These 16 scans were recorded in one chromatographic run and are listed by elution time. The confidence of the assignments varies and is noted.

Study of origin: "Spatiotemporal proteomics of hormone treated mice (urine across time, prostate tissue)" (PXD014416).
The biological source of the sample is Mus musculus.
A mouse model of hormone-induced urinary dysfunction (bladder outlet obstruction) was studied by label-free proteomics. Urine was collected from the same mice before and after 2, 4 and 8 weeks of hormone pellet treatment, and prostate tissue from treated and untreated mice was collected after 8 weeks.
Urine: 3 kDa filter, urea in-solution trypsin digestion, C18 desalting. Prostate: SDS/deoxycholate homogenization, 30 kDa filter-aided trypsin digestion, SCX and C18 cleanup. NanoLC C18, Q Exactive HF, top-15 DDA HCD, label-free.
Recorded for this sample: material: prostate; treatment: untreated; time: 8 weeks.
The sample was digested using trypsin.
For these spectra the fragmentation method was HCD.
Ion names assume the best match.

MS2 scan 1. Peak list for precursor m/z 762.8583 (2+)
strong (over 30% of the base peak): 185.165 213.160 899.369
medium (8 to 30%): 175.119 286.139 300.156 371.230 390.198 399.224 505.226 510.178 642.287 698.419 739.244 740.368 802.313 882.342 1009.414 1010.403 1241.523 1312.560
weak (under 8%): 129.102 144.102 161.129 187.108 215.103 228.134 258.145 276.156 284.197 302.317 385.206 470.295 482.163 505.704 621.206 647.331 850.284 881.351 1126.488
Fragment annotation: nothing assigned
Best hit: not identified

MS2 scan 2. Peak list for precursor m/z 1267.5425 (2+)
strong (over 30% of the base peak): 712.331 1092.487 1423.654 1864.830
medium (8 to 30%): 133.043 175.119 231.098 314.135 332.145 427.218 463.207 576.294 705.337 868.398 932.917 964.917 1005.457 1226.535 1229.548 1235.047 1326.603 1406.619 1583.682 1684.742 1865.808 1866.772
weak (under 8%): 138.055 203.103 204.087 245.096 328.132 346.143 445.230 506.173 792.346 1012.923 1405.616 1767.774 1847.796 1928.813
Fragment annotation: 175.119: y1; 463.207: y3; 576.294: y4; 705.337: y5; 868.398: y6; 1005.457: y7; 1092.487: y8; 1229.548: y9; 1326.603: y10; 1423.654: y11; 712.331: y11++; 1583.682: y12; 792.346: y12++; 1684.742: y13; 1928.813: y15; 964.917: y15++; 231.098: b2; 332.145: b3; 445.230: b4; 1406.619: y11-NH3; 1767.774: y14-CH4SO; 1864.830: y15-CH4SO; 932.917: y15-CH4SO++; 314.135: b3-H2O; 427.218: b4-H2O; 203.103: a2; 1235.047: precursor-CH4SO++; 245.096: internal PM[Oxidation]; 328.132: internal PM[Oxidation]T-H2O; 346.143: internal PM[Oxidation]T; 506.173: internal C[Carbamidomethyl]PM[Oxidation]T; 133.043: imm(C(cam))
Best hit: TETLC[Carbamidomethyl]PM[Oxidation]TC[Carbamidomethyl]PPHSHYELC[Carbamidomethyl]QR with an M+1 precursor (toss-up, 60%); TETLC[Carbamidomethyl]P[Oxidation]MTC[Carbamidomethyl]PPHSHYELC[Carbamidomethyl]QR with an M+1 precursor (toss-up, 40%)
Taxon: Mus musculus

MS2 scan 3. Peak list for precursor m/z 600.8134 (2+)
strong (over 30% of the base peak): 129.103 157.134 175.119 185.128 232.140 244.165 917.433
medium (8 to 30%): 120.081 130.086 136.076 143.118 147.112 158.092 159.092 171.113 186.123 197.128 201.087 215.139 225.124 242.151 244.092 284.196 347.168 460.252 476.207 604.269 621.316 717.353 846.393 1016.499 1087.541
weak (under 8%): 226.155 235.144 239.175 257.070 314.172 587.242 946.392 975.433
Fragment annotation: 175.119: y1; 232.140: y2; 347.168: y3; 476.207: y4; 604.269: y5; 717.353: y6; 846.393: y7; 917.433: y8; 1016.499: y9; 1087.541: y10; 185.128: b2; 284.196: b3; 158.092: y1-NH3; 587.242: y5-NH3; 157.134: a2; 143.118: internal AV-CO; 171.113: internal AV; 201.087: internal AE; 242.151: internal LQ; 314.172: internal AEL
Best hit: LAVAELQEN[Deamidated]GR (near certain, 99%)
Calculated mass: 1199.6146 Da | Intensity explained: 64% | Taxon: Mus musculus

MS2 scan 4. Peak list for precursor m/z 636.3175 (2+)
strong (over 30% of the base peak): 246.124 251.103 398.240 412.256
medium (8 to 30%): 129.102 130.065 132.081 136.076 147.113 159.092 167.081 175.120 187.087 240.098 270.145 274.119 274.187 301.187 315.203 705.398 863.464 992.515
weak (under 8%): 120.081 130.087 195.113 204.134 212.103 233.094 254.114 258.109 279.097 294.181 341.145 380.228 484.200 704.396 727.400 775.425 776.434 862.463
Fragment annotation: 147.113: y1; 204.134: y2; 301.187: y3; 398.240: y4; 727.400: y7; 274.119: b2; 129.102: y1-H2O; 130.087: y1-NH3; 380.228: y4-H2O; 246.124: a2; 195.113: internal PP; 240.098: internal QE-H2O; 258.109: internal QE; 294.181: internal VPP; 159.092: imm(W)
Best hit: SWE[Methyl]QETVPPGK (likely, 70%); SWEQE[Methyl]TVPPGK (long shot, 15%)
Taxon: Mus musculus

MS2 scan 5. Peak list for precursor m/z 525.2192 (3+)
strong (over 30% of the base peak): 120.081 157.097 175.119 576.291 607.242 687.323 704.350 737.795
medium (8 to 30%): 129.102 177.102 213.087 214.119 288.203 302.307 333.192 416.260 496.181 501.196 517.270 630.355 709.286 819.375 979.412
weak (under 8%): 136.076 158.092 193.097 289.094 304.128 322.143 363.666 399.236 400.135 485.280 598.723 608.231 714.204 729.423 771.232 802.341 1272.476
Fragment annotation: 175.119: y1; 288.203: y2; 416.260: y3; 576.291: y4; 704.350: y5; 819.375: y6; 979.412: y7; 607.242: y9++; 709.286: y11++; 737.795: y12++; 157.097: b2; 214.119: b3; 158.092: y1-NH3; 399.236: y3-NH3; 687.323: y5-NH3; 802.341: y6-NH3; 598.723: y9-NH3++; 129.102: a2; 289.094: internal QC[Carbamidomethyl]; 120.081: imm(F)
Best hit: VGGFPDC[Carbamidomethyl]DQC[Carbamidomethyl]QLR and a sodium ion in place of a proton (+21.982 Da), position not fixed by the fragments (very likely, 90%)
Taxon: Mus musculus

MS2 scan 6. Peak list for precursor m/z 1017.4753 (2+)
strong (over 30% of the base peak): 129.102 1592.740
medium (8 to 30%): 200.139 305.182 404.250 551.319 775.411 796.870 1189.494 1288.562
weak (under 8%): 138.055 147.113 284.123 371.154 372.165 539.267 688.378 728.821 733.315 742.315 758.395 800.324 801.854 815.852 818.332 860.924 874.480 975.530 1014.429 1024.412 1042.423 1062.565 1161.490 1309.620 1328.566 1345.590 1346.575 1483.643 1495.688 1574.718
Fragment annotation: 147.113: y1; 305.182: y3; 404.250: y4; 551.319: y5; 688.378: y6; 775.411: y7; 874.480: y8; 975.530: y9; 1062.565: y10; 1309.620: y12; 1495.688: y14; 1592.740: y15; 796.870: y15++; 860.924: y16++; 539.267: b5; 1346.575: b13; 1483.643: b14; 742.315: b14++; 815.852: b15++; 129.102: y1-H2O; 758.395: y7-NH3; 1574.718: y15-H2O; 1328.566: b13-H2O; 733.315: b14-H2O++; 200.139: internal AK; 284.123: internal PGE; 371.154: internal PGES; 372.165: internal SHF
Best hit: C[Pyro-carbamidomethyl]VAKPGESC[Carbamidomethyl]STVSHFVGTK (likely, 70%)

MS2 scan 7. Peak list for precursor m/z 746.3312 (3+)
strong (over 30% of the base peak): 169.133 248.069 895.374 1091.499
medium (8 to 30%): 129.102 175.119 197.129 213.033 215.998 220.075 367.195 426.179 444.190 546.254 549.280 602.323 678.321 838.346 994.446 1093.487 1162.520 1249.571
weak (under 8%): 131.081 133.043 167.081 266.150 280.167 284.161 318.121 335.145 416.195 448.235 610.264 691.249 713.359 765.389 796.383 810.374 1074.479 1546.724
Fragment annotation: 175.119: y1; 335.145: y2; 448.235: y3; 549.280: y4; 678.321: y5; 838.346: y6; 895.374: y7; 994.446: y8; 1091.499: y9; 546.254: y9++; 1162.520: y10; 1249.571: y11; 1546.724: y14; 248.069: b2; 444.190: b4; 691.249: b6; 318.121: y2-NH3; 1074.479: y9-NH3; 426.179: b4-H2O; 220.075: a2; 416.195: a4; 169.133: internal PV-CO; 197.129: internal PV; 266.150: internal PVS-H2O; 284.161: internal PVS; 133.043: imm(C(cam))
Best hit: SC[Carbamidomethyl]PVSC[Carbamidomethyl]PSLSAPVGC[Carbamidomethyl]ETIC[Carbamidomethyl]R (near certain, 99%)
Calculated mass: 2235.9745 Da | Intensity explained: 81%

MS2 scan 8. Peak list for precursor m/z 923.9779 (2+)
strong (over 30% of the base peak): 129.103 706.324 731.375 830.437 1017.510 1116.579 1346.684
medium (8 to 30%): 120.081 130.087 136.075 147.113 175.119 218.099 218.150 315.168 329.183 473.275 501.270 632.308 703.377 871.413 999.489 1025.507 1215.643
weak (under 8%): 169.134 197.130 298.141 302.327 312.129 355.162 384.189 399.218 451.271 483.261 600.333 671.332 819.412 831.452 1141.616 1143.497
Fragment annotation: 147.113: y1; 218.150: y2; 706.324: y6; 819.412: y7; 1017.510: y9; 1116.579: y10; 1215.643: y11; 1346.684: y12; 315.168: b3; 501.270: b5; 632.308: b6; 731.375: b7; 830.437: b8; 1141.616: b11; 129.103: y1-H2O; 130.087: y1-NH3; 329.183: y3-H2O; 999.489: y9-H2O; 298.141: b3-NH3; 384.189: b4-H2O; 483.261: b5-H2O; 473.275: a5; 703.377: a7; 169.134: internal VP-CO; 197.130: internal VP
Best hit: KGESVMVVPTLSE[Methyl]EEAK (toss-up, 40%); KGESVMVVPTLSEE[Methyl]EAK (toss-up, 40%); KGESVMVVPTLSEEE[Methyl]AK (long shot, 10%)
Taxon: Mus musculus

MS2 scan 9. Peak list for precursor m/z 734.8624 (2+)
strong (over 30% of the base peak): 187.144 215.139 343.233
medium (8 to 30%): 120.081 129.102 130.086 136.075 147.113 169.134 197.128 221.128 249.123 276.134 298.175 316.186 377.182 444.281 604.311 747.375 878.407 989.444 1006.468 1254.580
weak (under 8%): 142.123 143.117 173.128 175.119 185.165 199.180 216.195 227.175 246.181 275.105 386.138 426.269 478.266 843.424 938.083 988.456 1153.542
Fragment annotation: 147.113: y1; 246.181: y2; 343.233: y3; 444.281: y4; 604.311: y5; 747.375: y6; 878.407: y7; 1006.468: y8; 1153.542: y9; 1254.580: y10; 215.139: b2; 316.186: b3; 129.102: y1-H2O; 130.086: y1-NH3; 426.269: y4-H2O; 988.456: y8-H2O; 989.444: y8-NH3; 197.128: b2-H2O; 298.175: b3-H2O; 187.144: a2; 221.128: internal TF-CO; 249.123: internal TF; 275.105: internal ME[Methyl]; 276.134: internal FQ; 377.182: internal TFQ; 120.081: imm(F)
Best hit: TITFQME[Methyl]C[Carbamidomethyl]TPVK (very likely, 90%)
Calculated mass: 1467.7102 Da | Intensity explained: 87% | Taxon: Mus musculus

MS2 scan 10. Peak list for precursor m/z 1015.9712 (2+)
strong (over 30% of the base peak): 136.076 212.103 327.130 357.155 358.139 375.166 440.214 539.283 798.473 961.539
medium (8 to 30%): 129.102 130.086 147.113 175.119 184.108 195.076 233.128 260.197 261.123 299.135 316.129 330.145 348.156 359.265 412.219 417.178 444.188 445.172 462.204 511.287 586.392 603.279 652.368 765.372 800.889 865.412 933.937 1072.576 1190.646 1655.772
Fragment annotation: 147.113: y1; 260.197: y2; 359.265: y3; 586.392: y5; 798.473: y7; 961.539: y8; 1190.646: y10; 1655.772: y14; 212.103: b2; 375.166: b3; 129.102: y1-H2O; 130.086: y1-NH3; 1072.576: y9-NH3; 195.076: b2-NH3; 357.155: b3-H2O; 358.139: b3-NH3; 444.188: b4-H2O; 445.172: b4-NH3; 184.108: a2; 233.128: internal PY-CO; 261.123: internal PY; 327.130: internal PDN; 330.145: internal PYS-H2O; 348.156: internal PYS; 440.214: internal PDNI; 539.283: internal PDNIV; 652.368: internal PDNIVL; 136.076: imm(Y)
Best hit: NPYSSC[Carbamidomethyl]MTQYPDNIVLK with an M+1 precursor (near certain, 99%)
Calculated mass: 2028.9285 Da | Intensity explained: 79% | Taxon: Mus musculus

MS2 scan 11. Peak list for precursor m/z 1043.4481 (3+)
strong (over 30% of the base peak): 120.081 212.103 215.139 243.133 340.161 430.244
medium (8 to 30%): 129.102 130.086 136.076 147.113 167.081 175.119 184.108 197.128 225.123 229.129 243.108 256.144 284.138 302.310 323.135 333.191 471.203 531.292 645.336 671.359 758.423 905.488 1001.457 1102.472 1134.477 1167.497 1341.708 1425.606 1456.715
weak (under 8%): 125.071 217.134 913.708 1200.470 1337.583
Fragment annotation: 147.113: y1; 333.191: y2; 430.244: y3; 531.292: y4; 645.336: y5; 758.423: y6; 905.488: y7; 1341.708: y11; 671.359: y11++; 243.133: b2; 129.102: y1-H2O; 130.086: y1-NH3; 225.123: b2-H2O; 215.139: a2; 256.144: internal PW-CO; 284.138: internal PW; 120.081: imm(F)
Best hit: EIFPN[Deamidated]QMSDDC[Carbamidomethyl]M[Oxidation]DADGNKHFLNTPWK with an M+1 precursor (long shot, 30%); EIFPNQM[Oxidation]SDDC[Carbamidomethyl]MDADGNKHFLNTPWK with an M+2 precursor (long shot, 25%); EIFPNQMSDDC[Carbamidomethyl]M[Oxidation]DADGNKHFLNTPWK with an M+2 precursor (long shot, 15%); EIFPNQ[Deamidated]MSDDC[Carbamidomethyl]M[Oxidation]DADGNKHFLNTPWK with an M+1 precursor (long shot, 10%)
Taxon: Mus musculus

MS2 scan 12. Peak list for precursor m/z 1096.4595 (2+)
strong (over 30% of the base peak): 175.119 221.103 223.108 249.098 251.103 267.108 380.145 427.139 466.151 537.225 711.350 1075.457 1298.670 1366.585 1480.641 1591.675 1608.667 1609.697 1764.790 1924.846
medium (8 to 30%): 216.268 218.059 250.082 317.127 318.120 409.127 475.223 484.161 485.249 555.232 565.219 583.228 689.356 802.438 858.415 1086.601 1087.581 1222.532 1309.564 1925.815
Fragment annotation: 175.119: y1; 485.249: y3; 711.350: y5; 858.415: y6; 1075.457: y8; 1222.532: y9; 1309.564: y10; 1366.585: y11; 1480.641: y12; 1764.790: y15; 267.108: b2; 427.139: b3; 484.161: b4; 583.228: b5; 1591.675: y13-NH3; 249.098: b2-H2O; 409.127: b3-H2O; 466.151: b4-H2O; 565.219: b5-H2O; 555.232: a5; 218.059: internal C[Carbamidomethyl]G; 317.127: internal C[Carbamidomethyl]GV
Best hit: EHC[Carbamidomethyl]GVQNGSFGC[Carbamidomethyl]FPEYFR with an M+1 precursor (near certain, 99%)
Calculated mass: 2189.9047 Da | Intensity explained: 58% | Taxon: Mus musculus

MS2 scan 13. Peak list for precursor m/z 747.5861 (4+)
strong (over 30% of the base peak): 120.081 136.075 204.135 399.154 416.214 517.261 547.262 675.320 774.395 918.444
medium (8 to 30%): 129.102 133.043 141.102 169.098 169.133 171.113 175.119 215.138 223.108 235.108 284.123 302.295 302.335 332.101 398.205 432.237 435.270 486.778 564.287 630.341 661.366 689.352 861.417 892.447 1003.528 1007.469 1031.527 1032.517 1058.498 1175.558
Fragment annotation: 204.135: y2; 416.214: y4; 517.261: y5; 630.341: y6; 892.447: y8; 1007.469: y9; 1175.558: y11; 432.237: b3; 547.262: b4; 675.320: b5; 774.395: b6; 861.417: b7; 918.444: b8; 1031.527: b9; 129.102: y1-H2O; 398.205: y4-H2O; 1003.528: a9; 141.102: internal PA-CO; 169.098: internal PA; 171.113: internal GL; 215.138: internal LT; 284.123: internal DPA; 332.101: internal C[Carbamidomethyl]GN; 399.154: internal DPAD; 120.081: imm(F); 133.043: imm(C(cam)); 136.075: imm(Y)
Best hit: RFQDQVSGLC[Carbamidomethyl]GNYNGDPADDFLTPDGK with an M+1 precursor (toss-up, 55%); RFQDQVSGLC[Carbamidomethyl]GNYN[Deamidated]GDPADDFLTPDGK (long shot, 35%); RFQDQVSGLC[Carbamidomethyl]GN[Deamidated]YNGDPADDFLTPDGK (long shot, 5%)
Taxon: Mus musculus

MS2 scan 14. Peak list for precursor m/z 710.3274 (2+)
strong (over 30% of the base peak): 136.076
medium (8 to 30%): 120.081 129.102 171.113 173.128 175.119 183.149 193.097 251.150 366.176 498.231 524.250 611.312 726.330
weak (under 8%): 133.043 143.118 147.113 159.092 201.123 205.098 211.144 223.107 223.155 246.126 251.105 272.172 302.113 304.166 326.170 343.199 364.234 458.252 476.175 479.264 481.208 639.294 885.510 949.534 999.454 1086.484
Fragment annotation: 498.231: y4; 611.312: y5; 999.454: y8; 1086.484: y9; 171.113: b2; 481.208: y4-NH3; 143.118: a2; 223.155: internal IH-CO; 251.150: internal IH; 302.113: internal WD; 364.234: internal IHL; 366.176: internal DIH; 476.175: internal SSWD; 479.264: internal DIHL; 136.076: imm(Y); 159.092: imm(W)
Best hit: LGYSSWDIHLND (near certain, 99%)
Calculated mass: 1418.6466 Da | Intensity explained: 56% | Taxon: Mus musculus

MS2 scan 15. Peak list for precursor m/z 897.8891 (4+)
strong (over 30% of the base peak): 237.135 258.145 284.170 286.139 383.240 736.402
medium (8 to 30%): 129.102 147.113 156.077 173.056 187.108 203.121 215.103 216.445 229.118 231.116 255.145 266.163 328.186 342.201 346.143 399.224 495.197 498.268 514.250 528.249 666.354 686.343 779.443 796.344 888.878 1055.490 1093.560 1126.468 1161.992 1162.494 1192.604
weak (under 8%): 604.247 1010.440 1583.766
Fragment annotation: 147.113: y1; 284.170: y2; 383.240: y3; 498.268: y4; 1055.490: y9; 528.249: y9++; 888.878: y16++; 1126.468: y20++; 1161.992: y21++; 173.056: b2; 286.139: b3; 399.224: b4; 514.250: b5; 129.102: y1-H2O; 266.163: y2-H2O; 258.145: a3; 187.108: internal DV-CO; 203.121: internal VM-CO; 215.103: internal DV; 229.118: internal LD; 231.116: internal VM; 237.135: internal VH; 328.186: internal LDV; 342.201: internal LLD; 346.143: internal DVM; 1162.494: y21++ M+1
Best hit: DGLLDVMVGDNHAAMLC[Carbamidomethyl]GAC[Carbamidomethyl]GNFDGDRNN[Deamidated]DVHK (likely, 70%); DGLLDVMVGDNHAAMLC[Carbamidomethyl]GAC[Carbamidomethyl]GNFDGDRN[Deamidated]NDVHK (long shot, 20%)
Taxon: Mus musculus

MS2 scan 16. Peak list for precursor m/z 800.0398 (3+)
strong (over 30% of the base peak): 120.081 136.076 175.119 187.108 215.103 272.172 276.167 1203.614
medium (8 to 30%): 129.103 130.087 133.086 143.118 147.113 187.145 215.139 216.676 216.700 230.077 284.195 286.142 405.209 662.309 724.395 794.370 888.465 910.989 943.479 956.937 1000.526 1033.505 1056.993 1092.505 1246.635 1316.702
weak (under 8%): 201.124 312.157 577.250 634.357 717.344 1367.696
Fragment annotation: 175.119: y1; 276.167: y2; 405.209: y3; 662.309: y5; 888.465: y7; 1246.635: y10; 956.937: y16++; 1056.993: y18++; 1092.505: y19++; 215.103: b2; 286.142: b3; 187.108: a2; 794.370: precursor-NH3+++; 201.124: internal SL
Best hit: DVASLGSQLQDTQELLQEETR and a calcium ion in place of two protons (+37.947 Da), position not fixed by the fragments (toss-up, 40%)